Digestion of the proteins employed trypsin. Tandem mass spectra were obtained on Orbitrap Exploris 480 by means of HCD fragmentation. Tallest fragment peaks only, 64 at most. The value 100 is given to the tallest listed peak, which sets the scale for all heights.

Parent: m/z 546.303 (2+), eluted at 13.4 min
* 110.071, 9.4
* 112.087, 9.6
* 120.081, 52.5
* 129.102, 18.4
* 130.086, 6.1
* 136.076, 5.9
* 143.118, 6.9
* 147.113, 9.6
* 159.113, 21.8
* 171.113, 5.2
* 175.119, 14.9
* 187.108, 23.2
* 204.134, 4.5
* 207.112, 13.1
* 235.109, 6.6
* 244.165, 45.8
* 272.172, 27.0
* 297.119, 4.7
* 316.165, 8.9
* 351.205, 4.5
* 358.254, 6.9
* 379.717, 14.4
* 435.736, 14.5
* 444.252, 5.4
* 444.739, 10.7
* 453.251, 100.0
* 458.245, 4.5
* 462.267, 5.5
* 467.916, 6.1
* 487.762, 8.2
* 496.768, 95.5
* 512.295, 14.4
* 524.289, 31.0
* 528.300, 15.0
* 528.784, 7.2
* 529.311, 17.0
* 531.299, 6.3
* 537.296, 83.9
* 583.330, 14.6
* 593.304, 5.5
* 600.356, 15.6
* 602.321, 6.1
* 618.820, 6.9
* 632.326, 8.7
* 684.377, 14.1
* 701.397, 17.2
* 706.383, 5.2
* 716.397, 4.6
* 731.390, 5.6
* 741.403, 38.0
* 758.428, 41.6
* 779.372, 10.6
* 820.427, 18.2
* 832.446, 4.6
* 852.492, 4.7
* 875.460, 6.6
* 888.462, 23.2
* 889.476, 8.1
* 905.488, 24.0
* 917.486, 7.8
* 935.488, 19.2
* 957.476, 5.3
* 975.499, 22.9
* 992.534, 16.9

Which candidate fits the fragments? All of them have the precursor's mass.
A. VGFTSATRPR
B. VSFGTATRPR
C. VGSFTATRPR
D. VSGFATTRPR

Candidate B: VSFGTATRPR.

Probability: 99%
Matched peaks:
112.09: imm(R-NH3)
120.08: imm(F)
159.11: a2+
175.12: y1+
187.11: b2+
207.11: int. SF-CO
235.11: int. SF
272.17: y2+
316.17: b3-H2O+
351.21: y6++
379.72: y7++
444.25: y8-H2O++
444.74: y8-NH3++
453.25: y8++
487.76: y9-H2O++
496.77: y9++
512.30: y4-NH3+
529.31: y4+
537.30: parent-H2O++
583.33: y5-NH3+
600.36: y5+
684.38: y6-NH3+
701.40: y6+
741.40: y7-NH3+
758.43: y7+
820.43: b8+
888.46: y8-NH3+
905.49: y8+
917.49: b9+
975.50: y9-NH3+
992.53: y9+